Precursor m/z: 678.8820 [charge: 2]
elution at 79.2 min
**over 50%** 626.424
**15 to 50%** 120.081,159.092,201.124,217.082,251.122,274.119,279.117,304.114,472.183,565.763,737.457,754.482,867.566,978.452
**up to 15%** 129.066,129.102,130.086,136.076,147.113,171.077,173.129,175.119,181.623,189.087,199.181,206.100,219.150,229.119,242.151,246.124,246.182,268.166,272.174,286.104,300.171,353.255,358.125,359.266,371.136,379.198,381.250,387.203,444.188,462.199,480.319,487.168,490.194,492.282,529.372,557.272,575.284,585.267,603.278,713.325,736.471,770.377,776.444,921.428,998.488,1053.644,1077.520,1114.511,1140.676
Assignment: TDSWLQPGIIVK
Probability: 0.99
Mods: none | Chemical formula: C63H101N15O18 | Monoisotopic mass: 1355.7449 Da | Error: +3.3 ppm | Explained intensity: 67% | Cleavages seen: 9 of 11 | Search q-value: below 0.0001
What each peak is: y1-H2O (129.10) | y1-NH3 (130.09) | y1 (147.11) | immonium W (159.09) | a2 (189.09) | b2 (217.08) | int(LQ) (242.15) | int(SW-CO) (246.12) | y2 (246.18) | int(PGI) (268.17) | int(WL-CO) (272.17) | int(SW) (274.12) | b3-H2O (286.10) | int(WL) (300.17) | b3 (304.11) | y3 (359.27) | int(PGII) (381.25) | int(SWL) (387.20) | a4 (462.20) | b4-H2O (472.18) | int(PGIIV) (480.32) | b4 (490.19) | y5 (529.37) | a5 (575.28) | b5-H2O (585.27) | b5 (603.28) | y6 (626.42) | b6-H2O (713.33) | y7-NH3 (737.46) | y7 (754.48) | y8 (867.57) | b9 (998.49) | y9 (1053.64) | y10 (1140.68)

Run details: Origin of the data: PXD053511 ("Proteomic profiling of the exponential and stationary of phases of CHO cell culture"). organism=Cricetulus griseus. Proteolysis: trypsin. For these measurements the instrument was Orbitrap Eclipse and fragmentation was done by HCD.